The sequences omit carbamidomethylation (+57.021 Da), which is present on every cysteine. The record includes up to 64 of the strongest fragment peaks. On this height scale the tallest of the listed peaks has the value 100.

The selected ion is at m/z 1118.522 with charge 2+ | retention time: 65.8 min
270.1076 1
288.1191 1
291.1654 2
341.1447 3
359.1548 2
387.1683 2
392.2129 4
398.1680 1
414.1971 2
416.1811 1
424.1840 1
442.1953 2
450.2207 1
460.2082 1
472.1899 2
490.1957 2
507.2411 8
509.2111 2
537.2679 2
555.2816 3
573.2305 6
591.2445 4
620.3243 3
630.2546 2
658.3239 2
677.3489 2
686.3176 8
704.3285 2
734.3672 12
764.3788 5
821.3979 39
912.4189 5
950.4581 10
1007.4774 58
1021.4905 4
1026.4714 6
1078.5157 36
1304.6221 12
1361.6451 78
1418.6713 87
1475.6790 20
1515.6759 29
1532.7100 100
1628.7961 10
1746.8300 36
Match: unidentified

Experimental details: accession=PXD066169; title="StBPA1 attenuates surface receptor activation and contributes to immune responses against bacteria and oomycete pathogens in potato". The origin of the sample is Solanum tuberosum. The study examines how the potato immune regulator StBPA1 controls pattern-recognition receptor signalling and resistance to bacterial wilt and late blight. This run is an in vitro kinase assay in which recombinant GST-StBPA was incubated with the MBP-StBAK1 kinase domain, and phosphorylation sites on StBPA were mapped by LC-MS/MS. Sample conditions: material: recombinant protein (GST-StBPA) in vitro kinase reaction; treatment: MBP-StBAK1 kinase domain. Proteolysis was carried out with trypsin. Instrument for these spectra: Q Exactive.